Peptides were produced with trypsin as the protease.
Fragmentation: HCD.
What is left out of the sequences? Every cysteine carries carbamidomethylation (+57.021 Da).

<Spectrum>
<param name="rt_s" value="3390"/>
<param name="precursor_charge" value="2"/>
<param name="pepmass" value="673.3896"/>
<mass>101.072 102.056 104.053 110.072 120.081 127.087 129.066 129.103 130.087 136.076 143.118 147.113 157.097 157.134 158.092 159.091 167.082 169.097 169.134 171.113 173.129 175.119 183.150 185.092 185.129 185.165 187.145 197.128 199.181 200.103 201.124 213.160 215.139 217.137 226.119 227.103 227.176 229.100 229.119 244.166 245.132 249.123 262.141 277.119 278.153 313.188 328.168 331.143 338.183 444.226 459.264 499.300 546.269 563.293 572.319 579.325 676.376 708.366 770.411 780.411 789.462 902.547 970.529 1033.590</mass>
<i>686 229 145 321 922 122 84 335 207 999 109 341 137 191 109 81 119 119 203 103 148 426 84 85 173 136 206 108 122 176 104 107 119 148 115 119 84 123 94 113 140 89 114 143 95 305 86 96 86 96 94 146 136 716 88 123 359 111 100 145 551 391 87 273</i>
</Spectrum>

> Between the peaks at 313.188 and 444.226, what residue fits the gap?
Gap of 131.038 observed, consistent with residue mass 131.040 for methionine (M).

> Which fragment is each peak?
175.119 y1; 338.183 y2; 563.293 y4; 676.376 y5; 789.462 y6; 902.547 y7; 1033.590 y8; 185.129 b2; 313.188 b3; 444.226 b4; 158.092 y1-17; 546.269 y4-17; 157.134 a2; 331.143 internal AQM; 101.072 imm(Q); 104.053 imm(M); 136.076 imm(Y)

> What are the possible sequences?
#1 IAQMLLLPQYR (confidence 99%)